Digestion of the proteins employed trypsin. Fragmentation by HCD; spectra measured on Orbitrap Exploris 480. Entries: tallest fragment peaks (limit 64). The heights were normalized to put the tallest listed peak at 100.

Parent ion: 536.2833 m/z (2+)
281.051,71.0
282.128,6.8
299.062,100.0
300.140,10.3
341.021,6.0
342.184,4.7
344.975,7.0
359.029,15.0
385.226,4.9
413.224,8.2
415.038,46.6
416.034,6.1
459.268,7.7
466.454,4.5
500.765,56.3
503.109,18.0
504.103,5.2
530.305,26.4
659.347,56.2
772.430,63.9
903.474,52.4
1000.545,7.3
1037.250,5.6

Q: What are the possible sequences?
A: APMLEAQGVR
How sure: 0.99

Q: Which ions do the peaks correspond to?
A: 282.13 (b3-H2O+); 300.14 (b3+); 342.18 (int. PML); 385.23 (a4+); 413.22 (b4+); 459.27 (y4+); 500.77 (y9++); 530.31 (y5+); 659.35 (y6+); 772.43 (y7+); 903.47 (y8+)

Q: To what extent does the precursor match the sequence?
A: By calculation the m/z is 536.2844, which means an error of -2.1 ppm.

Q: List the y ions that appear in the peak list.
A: y4, y5, y6, y7, y8 and y9.